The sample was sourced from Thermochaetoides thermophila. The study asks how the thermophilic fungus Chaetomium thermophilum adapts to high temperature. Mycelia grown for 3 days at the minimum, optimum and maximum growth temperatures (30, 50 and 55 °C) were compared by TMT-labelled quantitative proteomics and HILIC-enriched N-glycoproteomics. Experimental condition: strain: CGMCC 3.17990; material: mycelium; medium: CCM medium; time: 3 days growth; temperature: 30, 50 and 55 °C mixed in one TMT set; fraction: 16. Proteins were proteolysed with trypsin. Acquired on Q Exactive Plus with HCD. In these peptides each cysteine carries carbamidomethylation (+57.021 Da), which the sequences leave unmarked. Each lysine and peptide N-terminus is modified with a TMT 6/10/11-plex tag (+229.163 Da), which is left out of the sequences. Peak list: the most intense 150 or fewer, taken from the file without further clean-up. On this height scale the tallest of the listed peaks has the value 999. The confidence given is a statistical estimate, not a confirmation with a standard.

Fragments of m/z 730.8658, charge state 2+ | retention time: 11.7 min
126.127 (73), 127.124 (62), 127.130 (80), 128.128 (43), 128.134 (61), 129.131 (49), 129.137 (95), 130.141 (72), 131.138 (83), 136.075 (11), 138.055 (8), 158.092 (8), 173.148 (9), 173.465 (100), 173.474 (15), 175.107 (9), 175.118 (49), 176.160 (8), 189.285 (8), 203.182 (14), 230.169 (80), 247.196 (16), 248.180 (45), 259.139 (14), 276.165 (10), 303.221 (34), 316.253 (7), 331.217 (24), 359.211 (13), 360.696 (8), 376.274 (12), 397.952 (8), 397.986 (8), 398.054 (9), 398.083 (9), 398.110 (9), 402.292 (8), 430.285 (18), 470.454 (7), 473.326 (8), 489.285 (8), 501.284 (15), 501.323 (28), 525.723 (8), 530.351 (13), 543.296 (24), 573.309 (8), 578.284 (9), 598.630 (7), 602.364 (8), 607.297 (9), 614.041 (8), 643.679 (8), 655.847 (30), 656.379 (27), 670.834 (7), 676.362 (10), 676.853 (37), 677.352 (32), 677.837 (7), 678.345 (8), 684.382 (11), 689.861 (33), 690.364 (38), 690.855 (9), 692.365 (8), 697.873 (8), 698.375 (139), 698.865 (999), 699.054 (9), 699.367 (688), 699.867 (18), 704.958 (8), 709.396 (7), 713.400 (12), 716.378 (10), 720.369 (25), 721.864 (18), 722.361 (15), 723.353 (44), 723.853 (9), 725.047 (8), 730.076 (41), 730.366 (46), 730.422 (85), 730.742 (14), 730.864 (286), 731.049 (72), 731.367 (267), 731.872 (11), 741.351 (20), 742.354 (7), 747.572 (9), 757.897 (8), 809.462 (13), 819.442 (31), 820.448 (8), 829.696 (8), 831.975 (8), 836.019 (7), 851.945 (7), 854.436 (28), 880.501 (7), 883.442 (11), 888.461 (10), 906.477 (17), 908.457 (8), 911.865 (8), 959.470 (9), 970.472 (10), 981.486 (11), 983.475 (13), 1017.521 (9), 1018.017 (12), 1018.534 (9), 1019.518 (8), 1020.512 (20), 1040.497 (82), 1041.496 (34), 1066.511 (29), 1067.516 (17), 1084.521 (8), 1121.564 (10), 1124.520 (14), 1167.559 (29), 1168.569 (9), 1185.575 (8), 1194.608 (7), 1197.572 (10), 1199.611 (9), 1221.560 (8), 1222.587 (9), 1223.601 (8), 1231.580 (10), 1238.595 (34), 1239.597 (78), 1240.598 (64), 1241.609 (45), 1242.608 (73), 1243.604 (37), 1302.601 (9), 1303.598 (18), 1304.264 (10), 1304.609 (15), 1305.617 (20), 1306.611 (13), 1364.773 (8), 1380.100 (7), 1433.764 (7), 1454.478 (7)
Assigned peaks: 175.118 = y1 +R, 276.165 = y2 +T, 578.284 = y5 +SNT, 741.351 = y6 +Y, 854.436 = y7 +I, 983.475 = y8 +E, 331.217 = b1 +T, 607.297 = b3 +M(ox)E, 883.442 = b5 +IY, 970.472 = b6 +S, 1084.521 = b7 +N, 158.092 = y1-NH3, 259.139 = y2-NH3, 543.296 = b3-CH4SO, 656.379 = b4-CH4SO, 819.442 = b5-CH4SO, 906.477 = b6-CH4SO, 1020.512 = b7-CH4SO, 1066.511 = b7-H2O, 1121.564 = b8-CH4SO, 1167.559 = b8-H2O, 303.221 = a1, 698.865 = prec-CH4SO++, 721.864 = prec-H2O++, 730.864 = prec++, 136.075 = Y immonium, 230.169 = cleaved tag, 126.127 = tag reporter, 127.124 = tag reporter, 127.130 = tag reporter, 128.128 = tag reporter, 128.134 = tag reporter, 129.131 = tag reporter, 129.137 = tag reporter, 130.141 = tag reporter, 131.138 = tag reporter, 699.367 = prec-CH4SO++ isotope, 699.867 = prec-CH4SO++ 2nd isotope, 722.361 = prec-H2O++ isotope, 731.367 = prec++ isotope, 731.872 = prec++ 2nd isotope, 742.354 = y6 isotope, 820.448 = b5-CH4SO isotope, 1067.516 = b7-H2O isotope, 1168.569 = b8-H2O isotope
Leading candidate: TM(ox)EIYSNTTR
Est. probability: 0.90
Modified residues: oxidation on M2; Molecular formula: C58[13C]4H102N15[15N]O22S; Calculated mass: 1459.7180 Da; Explained intensity: 63%; Protein: Arginine biosynthesis bifunctional protein ArgJ, mitochondrial (CTHT_0066530, G0SGJ3); Protein positions: 600-609; Taxon: Chaetomium thermophilum; Neutral mass: 1459.717 Da